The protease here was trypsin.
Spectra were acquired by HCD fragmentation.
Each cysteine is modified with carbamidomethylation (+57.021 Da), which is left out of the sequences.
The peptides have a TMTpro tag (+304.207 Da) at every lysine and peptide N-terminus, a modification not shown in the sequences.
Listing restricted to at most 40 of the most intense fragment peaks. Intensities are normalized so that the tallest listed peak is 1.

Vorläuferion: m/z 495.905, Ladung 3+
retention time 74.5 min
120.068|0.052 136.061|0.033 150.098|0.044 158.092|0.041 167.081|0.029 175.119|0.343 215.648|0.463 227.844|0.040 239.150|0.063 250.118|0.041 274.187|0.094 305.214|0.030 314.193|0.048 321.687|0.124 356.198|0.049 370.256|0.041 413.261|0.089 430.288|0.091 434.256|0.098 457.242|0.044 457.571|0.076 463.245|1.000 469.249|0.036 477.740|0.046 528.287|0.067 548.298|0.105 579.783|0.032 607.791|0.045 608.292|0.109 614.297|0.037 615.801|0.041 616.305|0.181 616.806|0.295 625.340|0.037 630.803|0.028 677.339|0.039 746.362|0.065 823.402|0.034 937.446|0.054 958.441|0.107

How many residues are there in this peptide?
9 amino acid residues.

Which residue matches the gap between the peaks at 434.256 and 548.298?
Taking the difference yields 114.042, in agreement with asparagine (N), residue mass 114.043.

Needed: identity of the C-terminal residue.
That is arginine (R).

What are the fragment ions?
463.245 → parent-H3PO4+++
215.648 → y3++
175.119 → y1
321.687 → y5++
958.441 → b6-H3PO4
548.298 → b2
434.256 → b1
430.288 → y3
413.261 → y3-NH3
528.287 → y4-NH3
746.362 → b4-H3PO4
356.198 → y6-H3PO4++
314.193 → y2-NH3
477.740 → y8-H3PO4++
158.092 → y1-NH3
677.339 → b3
625.340 → y5-NH3
305.214 → intact tag

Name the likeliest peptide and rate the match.
1. ENES(+79.97)PDVRR, 0.99